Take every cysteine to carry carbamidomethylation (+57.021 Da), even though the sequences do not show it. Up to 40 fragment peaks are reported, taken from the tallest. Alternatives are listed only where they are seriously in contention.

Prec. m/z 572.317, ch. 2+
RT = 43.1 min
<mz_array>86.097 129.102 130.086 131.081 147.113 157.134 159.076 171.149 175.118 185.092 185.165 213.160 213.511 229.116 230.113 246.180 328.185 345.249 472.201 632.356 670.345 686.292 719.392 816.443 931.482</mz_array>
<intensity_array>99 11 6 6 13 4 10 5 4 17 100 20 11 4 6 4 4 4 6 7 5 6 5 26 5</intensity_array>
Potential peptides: {"VIDPSTGEVVK": 0.99}
PTMs: none; Formula: C50H86N12O18; Monoisotopic mass: 1142.6183 Da; Bonds covered: 8 of 10; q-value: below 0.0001; Observed mass: 1142.619 Da; Residues the ladder does not order: V1-I2, T6-G7
Peaks accounted for: immonium L/I 86.10 | y1-H2O+ 129.10 | y1-NH3+ 130.09 | int(TG-CO) 131.08 | y1+ 147.11 | int(TG) 159.08 | int(PS) 185.09 | a2+ 185.17 | b2+ 213.16 | int(ID) 229.12 | y2+ 246.18 | b3+ 328.19 | y3+ 345.25 | int(PSTGE) 472.20 | y6+ 632.36 | b7+ 670.35 | y7+ 719.39 | y8+ 816.44 | y9+ 931.48

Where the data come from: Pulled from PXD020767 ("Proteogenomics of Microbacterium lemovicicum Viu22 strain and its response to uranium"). Organism(s): Microbacterium sp. LEw-1055. Recorded for this sample: strain: Viu22. The protease here was trypsin. The instrument used was Q Exactive HF.